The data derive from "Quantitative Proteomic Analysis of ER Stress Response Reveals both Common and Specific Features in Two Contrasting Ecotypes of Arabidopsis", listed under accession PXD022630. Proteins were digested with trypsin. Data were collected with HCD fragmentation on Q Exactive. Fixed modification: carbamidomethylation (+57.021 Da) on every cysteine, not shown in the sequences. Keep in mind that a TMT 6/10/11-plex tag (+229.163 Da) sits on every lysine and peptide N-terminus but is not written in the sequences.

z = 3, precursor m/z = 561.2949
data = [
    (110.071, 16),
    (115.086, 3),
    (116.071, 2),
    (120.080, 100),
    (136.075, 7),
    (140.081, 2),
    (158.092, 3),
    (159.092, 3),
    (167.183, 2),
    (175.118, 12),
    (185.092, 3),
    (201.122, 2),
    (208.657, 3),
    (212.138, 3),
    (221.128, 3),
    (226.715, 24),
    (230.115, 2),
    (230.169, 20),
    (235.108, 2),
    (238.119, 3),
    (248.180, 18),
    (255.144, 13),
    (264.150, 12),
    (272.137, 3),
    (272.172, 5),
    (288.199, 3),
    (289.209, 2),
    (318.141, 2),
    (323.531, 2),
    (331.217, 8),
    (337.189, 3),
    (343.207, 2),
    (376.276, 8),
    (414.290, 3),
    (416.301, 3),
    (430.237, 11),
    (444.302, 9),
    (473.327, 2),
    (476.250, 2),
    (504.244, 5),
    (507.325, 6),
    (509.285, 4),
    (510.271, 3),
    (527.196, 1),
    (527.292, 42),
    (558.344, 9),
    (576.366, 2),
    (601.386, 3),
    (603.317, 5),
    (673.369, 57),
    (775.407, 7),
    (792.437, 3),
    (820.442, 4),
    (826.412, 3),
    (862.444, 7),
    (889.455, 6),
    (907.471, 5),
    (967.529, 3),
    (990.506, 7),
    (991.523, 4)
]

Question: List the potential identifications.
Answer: TINDFSTFPSAPR - 99%

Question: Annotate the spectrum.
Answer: 120.08 (imm(F)), 158.09 (y1-NH3), 175.12 (y1), 185.09 (internal PS), 230.17 (cleaved tag), 235.11 (internal FS), 255.14 (y2-NH3), 264.15 (y5++), 272.17 (y2), 331.22 (b1), 343.21 (y3), 430.24 (y4), 444.30 (b2), 509.29 (y5-H2O), 527.29 (y5), 558.34 (b3), 673.37 (b4), 775.41 (y7), 792.44 (a5), 820.44 (b5), 862.44 (y8), 889.46 (b6-H2O), 907.47 (b6), 990.51 (b7-H2O), 991.52 (b7-H2O iso1)

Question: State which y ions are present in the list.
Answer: y1, y2, y3, y4, y5, y7 and y8.

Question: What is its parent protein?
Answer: RING-type E3 ubiquitin transferase (AT9943_LOCUS14288, A0A7G2EW26), residues 64 to 76; the same sequence is also encoded elsewhere (other genes: 2).

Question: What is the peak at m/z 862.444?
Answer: The signal at m/z 862.444 is annotated y8: the last 8 residues (STFPSAPR), charge 1+.

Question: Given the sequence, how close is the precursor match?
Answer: Expected m/z 561.2964; deviation -2.7 ppm.